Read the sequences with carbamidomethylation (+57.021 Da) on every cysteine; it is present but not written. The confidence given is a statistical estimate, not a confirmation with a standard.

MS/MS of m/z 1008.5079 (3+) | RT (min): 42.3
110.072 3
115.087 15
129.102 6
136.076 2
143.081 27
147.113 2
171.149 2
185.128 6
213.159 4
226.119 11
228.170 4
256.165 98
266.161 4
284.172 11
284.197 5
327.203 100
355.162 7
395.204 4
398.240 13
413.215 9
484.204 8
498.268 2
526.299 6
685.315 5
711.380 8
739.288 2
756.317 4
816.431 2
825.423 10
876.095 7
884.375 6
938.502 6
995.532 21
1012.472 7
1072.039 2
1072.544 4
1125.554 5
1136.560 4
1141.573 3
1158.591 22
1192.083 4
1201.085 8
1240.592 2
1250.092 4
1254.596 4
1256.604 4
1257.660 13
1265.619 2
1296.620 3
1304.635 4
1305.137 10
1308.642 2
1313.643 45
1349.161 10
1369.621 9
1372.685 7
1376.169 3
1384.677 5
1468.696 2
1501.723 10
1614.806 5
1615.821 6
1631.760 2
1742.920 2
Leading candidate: (carb)-VLAAPQEESNAQKIEDVYGLNGQIEHK
Certainty: 0.90
Other possibilities: none close
PTMs: carbamylation on the N-terminus
Formula: C130H207N37O46
Calculated mass: 3022.4996 Da
Intensity explained: 88%
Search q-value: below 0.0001
Protein: Lipid droplet-associated hydrolase (Ldah, Q8BVA5)
Protein's organism: Mus musculus
Precursor neutral mass: 3022.502 Da
Residues whose order the peaks leave open: P5-Q6, S9-Q12, G22-Q23
Ion assignments:
mz,ion
110.072,immonium H
115.087,a1
129.102,y1-H2O
136.076,immonium Y
143.081,b1
147.113,y1
185.128,internal LA
226.119,internal PQ
228.170,a2
256.165,b2
266.161,y2-H2O
284.172,y2
327.203,b3
355.162,internal PQE
395.204,y3-H2O
398.240,b4
413.215,y3
484.204,internal PQEE
498.268,y9^2
526.299,y4
711.380,y6
825.423,y7
938.502,y8
995.532,y9
1072.039,y19^2
1072.544,y19^2 isotope
1136.560,y20^2
1141.573,y10-NH3
1158.591,y10
1192.083,y21-H2O^2
1201.085,y21^2
1256.604,y22-NH3^2
1257.660,y11
1304.635,y23-H2O^2
1305.137,y23-NH3^2
1313.643,y23^2
1349.161,y24^2
1372.685,y12
1376.169,y25-NH3^2
1384.677,y25^2
1501.723,y13
1614.806,y14
1615.821,y14 isotope
1742.920,y15

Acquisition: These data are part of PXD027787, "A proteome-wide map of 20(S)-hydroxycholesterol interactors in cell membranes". Taxon: Mus musculus. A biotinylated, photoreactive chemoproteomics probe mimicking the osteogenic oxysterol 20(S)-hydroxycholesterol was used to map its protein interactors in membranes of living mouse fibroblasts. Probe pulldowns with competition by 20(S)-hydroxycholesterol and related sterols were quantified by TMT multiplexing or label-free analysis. Conditions of this sample: strain: NIH3T3; material: cell lysate; extract: biotinylated 20(S)-hydroxycholesterol probe pulldown. The proteins underwent trypsin digestion. MS/MS fragmentation: HCD.